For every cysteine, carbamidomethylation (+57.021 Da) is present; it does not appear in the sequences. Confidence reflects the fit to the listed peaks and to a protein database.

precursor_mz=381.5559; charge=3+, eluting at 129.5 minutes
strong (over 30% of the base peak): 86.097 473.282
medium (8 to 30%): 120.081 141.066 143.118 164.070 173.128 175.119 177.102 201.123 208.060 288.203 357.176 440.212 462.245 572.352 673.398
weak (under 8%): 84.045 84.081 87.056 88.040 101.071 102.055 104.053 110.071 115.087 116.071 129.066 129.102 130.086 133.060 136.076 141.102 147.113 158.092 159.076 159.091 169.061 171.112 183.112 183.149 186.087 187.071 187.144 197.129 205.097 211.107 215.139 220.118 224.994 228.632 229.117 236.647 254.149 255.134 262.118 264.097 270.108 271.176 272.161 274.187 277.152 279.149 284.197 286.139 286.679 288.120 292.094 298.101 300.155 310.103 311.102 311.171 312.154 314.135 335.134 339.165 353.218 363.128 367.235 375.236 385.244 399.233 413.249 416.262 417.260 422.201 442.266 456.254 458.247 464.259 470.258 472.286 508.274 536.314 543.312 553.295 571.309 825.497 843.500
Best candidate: ADLGLTVGQIR (0.99)
Modified residues: none
Molecular formula: C49H87N15O16
Cleavages seen: 10 of 10
Precursor neutral mass: 1141.646 Da
Peak identities: [(84.045, "Imm-Q-17"), (86.097, "Imm-L/I"), (88.040, "Imm-D"), (101.071, "Imm-Q"), (143.118, "LG-28 internal"), (158.092, "y1-17"), (159.076, "a2"), (169.061, "b2-18"), (171.112, "LG internal"), (173.128, "TV-28 internal"), (175.119, "y1"), (183.112, "TV-18 internal"), (186.087, "GQ internal"), (187.071, "b2"), (187.144, "LT-28 internal"), (197.129, "LT-18 internal"), (201.123, "TV internal"), (215.139, "LT internal"), (228.632, "y4-17(2+)"), (229.117, "DL internal"), (271.176, "y2-17"), (272.161, "a3"), (284.197, "LGL internal"), (286.139, "DLG internal"), (286.679, "y5(2+)"), (288.203, "y2"), (300.155, "b3"), (339.165, "b4-18"), (357.176, "b4"), (385.244, "LGLT internal"), (399.233, "y3-17"), (413.249, "y8-18(2+)"), (416.262, "y3"), (442.266, "a5"), (456.254, "y4-17"), (470.258, "b5"), (473.282, "y4"), (536.314, "y10(2+)"), (543.312, "a6"), (553.295, "b6-18"), (571.309, "b6"), (572.352, "y5"), (673.398, "y6"), (825.497, "y8-18"), (843.500, "y8")]

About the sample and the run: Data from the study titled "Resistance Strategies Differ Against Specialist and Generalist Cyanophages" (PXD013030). Experimental condition: organism: Synechococcus; treatment: cyanophage infection. Proteins were cut into peptides with trypsin. Setup: Q Exactive, HCD.